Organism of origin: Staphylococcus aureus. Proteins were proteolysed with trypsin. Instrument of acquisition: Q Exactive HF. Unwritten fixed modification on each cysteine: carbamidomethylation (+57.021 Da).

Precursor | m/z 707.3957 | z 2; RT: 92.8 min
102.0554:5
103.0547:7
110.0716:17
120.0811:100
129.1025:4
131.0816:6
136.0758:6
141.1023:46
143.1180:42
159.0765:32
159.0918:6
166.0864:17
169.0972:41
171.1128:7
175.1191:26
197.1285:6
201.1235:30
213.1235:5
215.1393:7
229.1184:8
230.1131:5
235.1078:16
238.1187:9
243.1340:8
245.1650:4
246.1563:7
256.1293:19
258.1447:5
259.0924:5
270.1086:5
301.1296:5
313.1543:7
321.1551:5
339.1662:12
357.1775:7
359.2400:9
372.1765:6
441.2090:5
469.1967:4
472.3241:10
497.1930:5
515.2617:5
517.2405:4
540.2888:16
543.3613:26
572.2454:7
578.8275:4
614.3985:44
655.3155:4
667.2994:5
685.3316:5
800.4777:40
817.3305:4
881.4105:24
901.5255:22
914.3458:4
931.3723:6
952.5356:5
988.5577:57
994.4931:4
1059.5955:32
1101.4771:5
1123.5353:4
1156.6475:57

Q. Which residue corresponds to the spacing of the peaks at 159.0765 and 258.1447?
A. The distance between the peaks is 99.0682, which fits the residue mass of valine (V), 99.0684.

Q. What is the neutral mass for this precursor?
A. The calculation (m/z − 1.00728) × 2 returns 1412.777 Da.

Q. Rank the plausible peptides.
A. TGVPASTWAAIIAR (99%)

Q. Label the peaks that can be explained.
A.
a2	131.0816
int. PA-CO	141.1023
b2	159.0765
Imm-W	159.0918
int. PA	169.0972
y1	175.1191
int. VP	197.1285
int. PAS-H2O	238.1187
y2	246.1563
int. PAS	256.1293
b3	258.1447
int. PAST	357.1775
y3	359.2400
y4	472.3241
y5	543.3613
y11²⁺	578.8275
y6	614.3985
y7	800.4777
y8	901.5255
y9	988.5577
y10	1059.5955
y11	1156.6475

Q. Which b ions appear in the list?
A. b2 and b3.